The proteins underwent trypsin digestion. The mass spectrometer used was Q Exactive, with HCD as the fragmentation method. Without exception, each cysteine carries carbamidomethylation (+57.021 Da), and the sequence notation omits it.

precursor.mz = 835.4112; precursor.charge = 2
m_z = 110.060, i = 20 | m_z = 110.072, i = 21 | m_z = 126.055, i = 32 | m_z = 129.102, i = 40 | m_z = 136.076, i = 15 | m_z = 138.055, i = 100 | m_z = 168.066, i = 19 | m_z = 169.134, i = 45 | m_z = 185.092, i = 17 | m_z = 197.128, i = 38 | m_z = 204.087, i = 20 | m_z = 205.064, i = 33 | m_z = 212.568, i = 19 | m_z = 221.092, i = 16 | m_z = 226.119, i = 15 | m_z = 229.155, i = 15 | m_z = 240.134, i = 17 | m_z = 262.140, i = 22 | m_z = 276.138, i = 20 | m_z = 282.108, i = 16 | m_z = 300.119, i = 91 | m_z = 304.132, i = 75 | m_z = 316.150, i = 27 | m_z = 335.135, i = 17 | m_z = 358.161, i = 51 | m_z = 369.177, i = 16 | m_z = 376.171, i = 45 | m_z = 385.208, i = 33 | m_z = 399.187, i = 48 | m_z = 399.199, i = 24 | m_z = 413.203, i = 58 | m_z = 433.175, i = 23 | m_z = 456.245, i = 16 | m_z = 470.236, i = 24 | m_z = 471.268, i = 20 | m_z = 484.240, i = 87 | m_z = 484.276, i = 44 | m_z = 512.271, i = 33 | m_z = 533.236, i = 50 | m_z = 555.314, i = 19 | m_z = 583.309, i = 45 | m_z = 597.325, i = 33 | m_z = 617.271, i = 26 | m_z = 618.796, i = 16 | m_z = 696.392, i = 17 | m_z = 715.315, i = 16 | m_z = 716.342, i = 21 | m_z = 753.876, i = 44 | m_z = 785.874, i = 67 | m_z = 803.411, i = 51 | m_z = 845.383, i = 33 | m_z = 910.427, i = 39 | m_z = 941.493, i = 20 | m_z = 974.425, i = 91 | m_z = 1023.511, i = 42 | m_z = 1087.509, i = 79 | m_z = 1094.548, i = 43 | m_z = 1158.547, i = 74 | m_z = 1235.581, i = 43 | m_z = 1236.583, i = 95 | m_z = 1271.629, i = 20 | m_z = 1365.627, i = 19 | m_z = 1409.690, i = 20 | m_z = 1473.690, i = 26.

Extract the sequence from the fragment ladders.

The uncharged mass of the precursor at m/z 835.4112 (2+) is 1668.808 Da.

y fragments, read from the C-terminus, starting with one water and one proton (19.018):
y2 262.140: +243.122 = a gap that fits D + K, or R + S (order open)
y3 399.199: +137.059 = H
y4 470.236: +71.037 = A
y5 617.271: +147.035 = M(+15.99)
y6 716.342: +99.071 = V
y7 845.383: +129.041 = E
y8 974.425: +129.042 = E
y9 1087.509: +113.084 = L/I
y10 1158.547: +71.038 = A
y? 1473.690: +315.143 = an open gap
What is left from the last y ion to MH+: 196.13 = a gap that fits P + V (order open)

b-ion series, N-terminus onward, starting at 1.007 (a proton):
b2 197.128: +196.121 = a gap that fits P + V (order open)
b4 399.187: +202.059 = a gap that fits A + M, or D + S (order open)
b5 512.271: +113.084 = L/I
b6 583.309: +71.038 = A
b7 696.392: +113.083 = L/I
b? 1271.629: +575.237 = an open gap
From the final b ion to the whole peptide (MH+ minus water): 380.18 = an open gap

Result: [gap 196.121][gap 202.059]LALEEVM(ox)AH[gap 243.122], incomplete where a mass is shown. Each L may be isoleucine.

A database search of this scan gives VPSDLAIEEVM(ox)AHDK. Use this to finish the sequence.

VP accounts for the 196.121 gap (calc. 196.121).
SD accounts for the 202.059 gap (calc. 202.059).
DK accounts for the 243.122 gap (calc. 243.122).
Peptide mass: 1668.803 Da (calculated).

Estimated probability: 99%
Labelled peaks: {"110.07": "H immonium", "129.10": "y1-H2O", "169.13": "a2", "197.13": "b2", "262.14": "y2", "282.11": "internal PSD-H2O", "300.12": "internal PSD", "316.15": "internal SDL", "358.16": "internal EEV", "399.19": "b4", "399.20": "y3", "413.20": "internal PSDL", "470.24": "y4", "484.24": "internal PSDLA", "484.28": "a5", "512.27": "b5", "555.31": "a6", "583.31": "b6", "597.33": "internal PSDLAI", "617.27": "y5", "696.39": "b7", "716.34": "y6", "753.88": "y14-CH4SO 2+", "785.87": "y14 2+", "803.41": "parent-CH4SO 2+", "845.38": "y7", "910.43": "y8-CH4SO", "974.43": "y8", "1023.51": "y9-CH4SO", "1087.51": "y9", "1094.55": "y10-CH4SO", "1158.55": "y10", "1271.63": "b12", "1409.69": "y13-CH4SO", "1473.69": "y13"}